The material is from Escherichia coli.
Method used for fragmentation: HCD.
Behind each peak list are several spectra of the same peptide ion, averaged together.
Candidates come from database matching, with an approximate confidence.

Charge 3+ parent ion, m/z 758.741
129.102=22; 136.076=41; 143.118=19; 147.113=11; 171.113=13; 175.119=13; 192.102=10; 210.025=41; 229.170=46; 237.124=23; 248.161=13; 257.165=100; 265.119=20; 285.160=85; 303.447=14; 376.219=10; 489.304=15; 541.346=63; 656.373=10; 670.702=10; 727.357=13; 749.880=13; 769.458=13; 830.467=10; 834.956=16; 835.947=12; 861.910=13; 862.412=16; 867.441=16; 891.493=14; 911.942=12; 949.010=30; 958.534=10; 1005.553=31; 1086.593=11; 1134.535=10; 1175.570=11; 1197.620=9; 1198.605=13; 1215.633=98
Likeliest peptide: YTIDLTERAEQGKLDPVIGR [fairly confident]
PTMs: none | Formula: C99H164N28O33 | Matched intensity: 32% | From protein: Chaperone protein ClpB (clpB, P63284) | Protein positions: 164-183 | Stretches of unproven order: Y1-T2, T6-K13, P16-G19
Peak annotations:
129.102=22 (unknown); 136.076=41 (immonium Y); 143.118=19 (unknown); 147.113=11 (unknown); 171.113=13 (unknown); 175.119=13 (y1); 192.102=10 (unknown); 210.025=41 (unknown); 229.170=46 (unknown); 237.124=23 (a2); 248.161=13 (unknown); 257.165=100 (unknown); 265.119=20 (b2); 285.160=85 (unknown); 303.447=14 (unknown); 376.219=10 (unknown); 489.304=15 (unknown); 541.346=63 (y5); 656.373=10 (y6); 670.702=10 (y18^3); 727.357=13 (unknown); 749.880=13 (unknown); 769.458=13 (y7); 830.467=10 (unknown); 834.956=16 (y15^2); 835.947=12 (unknown); 861.910=13 (unknown); 862.412=16 (unknown); 867.441=16 (b15^2); 891.493=14 (y16^2); 911.942=12 (unknown); 949.010=30 (y17^2); 958.534=10 (unknown); 1005.553=31 (y18^2); 1086.593=11 (unknown); 1134.535=10 (unknown); 1175.570=11 (unknown); 1197.620=9 (unknown); 1198.605=13 (unknown); 1215.633=98 (unknown)